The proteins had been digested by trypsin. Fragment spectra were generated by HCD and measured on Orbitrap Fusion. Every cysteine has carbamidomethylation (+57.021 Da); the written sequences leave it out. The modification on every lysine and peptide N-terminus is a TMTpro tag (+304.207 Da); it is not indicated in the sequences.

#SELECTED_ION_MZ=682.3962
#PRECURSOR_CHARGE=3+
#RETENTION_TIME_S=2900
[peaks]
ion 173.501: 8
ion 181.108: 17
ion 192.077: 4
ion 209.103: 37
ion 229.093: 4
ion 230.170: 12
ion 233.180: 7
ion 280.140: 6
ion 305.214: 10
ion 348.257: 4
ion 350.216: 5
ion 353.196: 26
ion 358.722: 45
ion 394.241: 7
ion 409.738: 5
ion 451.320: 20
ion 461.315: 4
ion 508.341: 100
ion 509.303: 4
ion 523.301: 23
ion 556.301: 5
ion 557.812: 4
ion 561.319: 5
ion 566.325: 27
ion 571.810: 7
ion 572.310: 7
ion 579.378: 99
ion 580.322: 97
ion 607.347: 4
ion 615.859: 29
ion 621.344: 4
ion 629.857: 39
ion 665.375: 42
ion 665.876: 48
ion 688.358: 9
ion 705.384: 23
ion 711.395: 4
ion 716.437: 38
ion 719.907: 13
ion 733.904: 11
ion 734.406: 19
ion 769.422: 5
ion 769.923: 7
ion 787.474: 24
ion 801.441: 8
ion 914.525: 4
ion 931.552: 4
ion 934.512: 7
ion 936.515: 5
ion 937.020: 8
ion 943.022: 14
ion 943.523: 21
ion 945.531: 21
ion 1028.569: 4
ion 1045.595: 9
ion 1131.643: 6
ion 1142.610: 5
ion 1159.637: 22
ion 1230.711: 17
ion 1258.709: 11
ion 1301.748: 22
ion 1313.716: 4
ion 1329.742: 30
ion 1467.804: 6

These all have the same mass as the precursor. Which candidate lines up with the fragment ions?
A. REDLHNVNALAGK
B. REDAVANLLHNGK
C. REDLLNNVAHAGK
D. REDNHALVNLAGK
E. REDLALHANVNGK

Which one? C, REDLLNNVAHAGK. Matched b and y ions stand at 9 for A, 6 for B, 23 for C, 8 for D and 7 for E.

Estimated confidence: 0.99
Explained peaks: 181.108 = int AH-CO | 209.103 = int AH | 229.093 = int NN | 280.140 = int AHA | 305.214 = tag ion | 353.196 = b3^2+ | 358.722 = y4^2+ | 394.241 = y5^2+ | 409.738 = b4^2+ | 451.320 = y1 | 461.315 = b1 | 508.341 = y2 | 523.301 = b6^2+ | 557.812 = y8^2+ | 571.810 = b7-NH3^2+ | 572.310 = b7-NH3^2+ 13C | 579.378 = y3 | 580.322 = b7^2+ | 621.344 = b8-NH3^2+ | 629.857 = b8^2+ | 665.375 = b9^2+ | 665.876 = b9^2+ 13C | 688.358 = b3-NH3 | 705.384 = b3 | 716.437 = y4 | 719.907 = y11-NH3^2+ | 733.904 = b10^2+ | 734.406 = b10^2+ 13C | 769.422 = b11^2+ | 769.923 = b11^2+ 13C | 787.474 = y5 | 801.441 = b4-NH3 | 914.525 = b5-NH3 | 931.552 = b5 | 1028.569 = b6-NH3 | 1045.595 = b6 | 1131.643 = a7 | 1142.610 = b7-NH3 | 1159.637 = b7 | 1230.711 = a8 | 1258.709 = b8 | 1301.748 = a9 | 1329.742 = b9